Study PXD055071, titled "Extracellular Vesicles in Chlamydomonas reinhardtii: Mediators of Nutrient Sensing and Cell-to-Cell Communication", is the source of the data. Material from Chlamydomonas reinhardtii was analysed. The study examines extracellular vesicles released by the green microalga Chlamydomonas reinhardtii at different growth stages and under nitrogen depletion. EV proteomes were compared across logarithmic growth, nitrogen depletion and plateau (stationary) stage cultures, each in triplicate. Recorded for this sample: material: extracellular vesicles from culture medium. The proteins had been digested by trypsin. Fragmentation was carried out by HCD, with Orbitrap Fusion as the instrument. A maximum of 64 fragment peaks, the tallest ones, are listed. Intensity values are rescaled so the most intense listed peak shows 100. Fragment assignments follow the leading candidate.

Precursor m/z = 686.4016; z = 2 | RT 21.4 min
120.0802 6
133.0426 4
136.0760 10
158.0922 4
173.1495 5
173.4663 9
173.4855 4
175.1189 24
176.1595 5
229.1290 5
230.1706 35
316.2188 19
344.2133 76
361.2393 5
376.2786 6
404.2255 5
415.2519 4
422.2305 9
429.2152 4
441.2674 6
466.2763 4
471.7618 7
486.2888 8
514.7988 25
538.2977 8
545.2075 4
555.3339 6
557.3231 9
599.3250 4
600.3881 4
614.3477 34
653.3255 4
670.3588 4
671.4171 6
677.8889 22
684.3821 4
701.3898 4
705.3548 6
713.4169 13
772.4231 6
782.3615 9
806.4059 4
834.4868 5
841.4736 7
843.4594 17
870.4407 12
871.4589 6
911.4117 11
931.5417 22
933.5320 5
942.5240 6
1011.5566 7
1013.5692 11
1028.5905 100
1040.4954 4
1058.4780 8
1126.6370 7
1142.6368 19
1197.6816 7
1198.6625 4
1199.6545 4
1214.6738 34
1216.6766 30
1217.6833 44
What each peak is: y1 +R = 175.1189, y6 = 600.3881, y7 +A = 671.4171, y8 +Y = 834.4868, y9 +P = 931.5417, y9 2+ = 466.2763, y10 +P = 1028.5905, y10 2+ = 514.7988, b1 +[TMT6plex]-N = 344.2133, b2 +P = 441.2674, b4 +PY = 701.3898, b5 +A = 772.4231, b6 +A = 843.4594, b7 +V = 942.5240, b8 +A = 1013.5692, b9 +L = 1126.6370, b10 +A = 1197.6816, y1-NH3 = 158.0922, y2-NH3 = 229.1290, y10-NH3 = 1011.5566, a1 = 316.2188, precursor-NH3 2+ = 677.8889, internal PPYA = 429.2152, internal PPYAAV = 599.3250, Imm-Y = 136.0760, intact tag = 230.1706
Ranking:
* [TMT6plex]-NPPYAAVALAR, 0.99
Modifications: a TMT 6/10/11-plex tag on the N-terminus
Error: +1.0 ppm
Cleavages seen: 10 of 10
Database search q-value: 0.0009
Order taken from the database: none